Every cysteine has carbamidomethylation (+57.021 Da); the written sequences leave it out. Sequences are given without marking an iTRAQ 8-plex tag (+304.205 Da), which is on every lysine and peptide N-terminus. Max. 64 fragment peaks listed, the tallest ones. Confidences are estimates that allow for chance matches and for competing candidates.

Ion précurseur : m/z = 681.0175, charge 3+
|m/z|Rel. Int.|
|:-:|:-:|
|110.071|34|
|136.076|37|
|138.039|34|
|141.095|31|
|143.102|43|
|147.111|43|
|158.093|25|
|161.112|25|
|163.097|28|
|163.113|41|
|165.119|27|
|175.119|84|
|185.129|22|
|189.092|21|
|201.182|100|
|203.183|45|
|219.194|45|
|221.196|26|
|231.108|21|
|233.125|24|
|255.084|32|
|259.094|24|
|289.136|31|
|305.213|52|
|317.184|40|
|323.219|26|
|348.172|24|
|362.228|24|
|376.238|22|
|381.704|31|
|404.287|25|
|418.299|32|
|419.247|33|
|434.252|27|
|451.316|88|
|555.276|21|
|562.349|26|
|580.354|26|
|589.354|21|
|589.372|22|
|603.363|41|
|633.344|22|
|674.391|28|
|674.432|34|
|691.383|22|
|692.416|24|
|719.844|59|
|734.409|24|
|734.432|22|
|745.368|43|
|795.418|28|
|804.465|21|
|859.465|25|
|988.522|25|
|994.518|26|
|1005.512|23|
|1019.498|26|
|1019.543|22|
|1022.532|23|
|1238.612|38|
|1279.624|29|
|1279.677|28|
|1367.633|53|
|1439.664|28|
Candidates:
* GRDEPYSEEAIALMR	99%
PTMs: only the fixed ones
Molecular formula: C80[13C]7H141N24[15N]O29S
Calculated mass: 2040.0253 Da
Precursor error: +2.6 ppm
Specificity: one end was not made by the enzyme
Fragment matches:
m/z 136.08: imm. Y
m/z 158.09: y1-NH3
m/z 175.12: y1
m/z 289.14: y2-NH3
m/z 305.21: cleaved tag
m/z 317.18: b3^2
m/z 362.23: b1
m/z 381.70: b4^2
m/z 419.25: y3
m/z 555.28: b7^2
m/z 603.36: y5
m/z 674.39: y6
m/z 719.84: b10^2
m/z 745.37: b4-NH3
m/z 859.47: b5
m/z 994.52: a6
m/z 1005.51: b6-NH3
m/z 1022.53: b6
m/z 1238.61: b8
m/z 1279.62: y11
m/z 1367.63: b9

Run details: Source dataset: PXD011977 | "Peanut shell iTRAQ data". The sample was obtained from Arachis hypogaea. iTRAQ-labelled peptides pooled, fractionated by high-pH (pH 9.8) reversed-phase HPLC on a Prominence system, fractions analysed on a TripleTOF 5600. Digest: trypsin. Instrument = TripleTOF 5600.